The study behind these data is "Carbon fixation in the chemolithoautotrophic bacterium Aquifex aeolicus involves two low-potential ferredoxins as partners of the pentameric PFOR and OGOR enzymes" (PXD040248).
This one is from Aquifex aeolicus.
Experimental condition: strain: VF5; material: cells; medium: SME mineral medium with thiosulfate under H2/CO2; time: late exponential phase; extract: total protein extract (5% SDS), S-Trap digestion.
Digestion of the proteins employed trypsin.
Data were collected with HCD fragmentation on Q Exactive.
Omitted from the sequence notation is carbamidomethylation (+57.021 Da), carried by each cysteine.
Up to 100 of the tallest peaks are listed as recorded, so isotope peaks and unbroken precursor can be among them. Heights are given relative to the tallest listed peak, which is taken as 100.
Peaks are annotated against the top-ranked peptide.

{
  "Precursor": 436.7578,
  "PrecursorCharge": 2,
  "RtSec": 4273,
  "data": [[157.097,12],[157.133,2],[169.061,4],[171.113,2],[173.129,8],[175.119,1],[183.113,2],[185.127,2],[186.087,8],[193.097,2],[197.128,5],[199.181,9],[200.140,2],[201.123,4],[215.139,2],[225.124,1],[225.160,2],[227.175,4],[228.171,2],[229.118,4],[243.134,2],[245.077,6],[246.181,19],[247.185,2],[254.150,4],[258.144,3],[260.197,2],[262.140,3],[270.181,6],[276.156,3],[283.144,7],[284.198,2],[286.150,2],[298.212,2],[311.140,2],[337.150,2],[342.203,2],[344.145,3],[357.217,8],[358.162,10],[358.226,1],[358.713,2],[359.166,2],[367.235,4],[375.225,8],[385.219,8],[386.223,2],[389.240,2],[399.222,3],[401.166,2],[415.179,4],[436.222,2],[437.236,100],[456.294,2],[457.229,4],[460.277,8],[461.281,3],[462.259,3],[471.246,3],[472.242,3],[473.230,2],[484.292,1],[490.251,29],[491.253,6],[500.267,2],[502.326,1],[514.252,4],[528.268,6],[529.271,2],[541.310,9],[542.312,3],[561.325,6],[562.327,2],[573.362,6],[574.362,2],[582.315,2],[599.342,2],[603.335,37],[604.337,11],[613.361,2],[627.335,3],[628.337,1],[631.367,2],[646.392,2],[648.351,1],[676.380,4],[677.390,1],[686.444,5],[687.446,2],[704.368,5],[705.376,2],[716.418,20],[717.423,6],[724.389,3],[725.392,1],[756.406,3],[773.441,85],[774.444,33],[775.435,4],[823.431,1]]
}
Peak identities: 246.18 is y2 +VK, 375.23 is y3 +E, 490.25 is y4 +D, 603.34 is y5 +I, 716.42 is y6 +L, 358.71 is y6(2+), 773.44 is y7 +G, 157.10 is b2 +VG, 270.18 is b3 +L, 627.34 is b6 +IDE, 228.17 is y2-H2O, 357.22 is y3-H2O, 472.24 is y4-H2O, 599.34 is a6, 171.11 is int. GL, 199.18 is int. LI-CO, 201.12 is int. ID-CO, 227.18 is int. LI, 229.12 is int. ID, 245.08 is int. DE, 284.20 is int. GLI, 342.20 is int. LID, 344.15 is int. DEV, 358.16 is int. IDE, 399.22 is int. GLID, 457.23 is int. IDEV, 471.25 is int. LIDE, 247.19 is y2 iso1, 359.17 is int. IDE iso1, 491.25 is y4 iso1, 604.34 is y5 iso1, 628.34 is b6 iso1, 717.42 is y6 iso1, 774.44 is y7 iso1
First choice: VGLIDEVK
Probability: 99%
PTMs: none
Elemental formula: C39H69N9O13
Precursor mass error: -0.5 ppm
Bonds covered: 6 of 7
Protein match: Threonine synthase (thrC1, O66864)
Precursor neutral mass: 871.501 Da
Order not shown by the fragments: V7-K8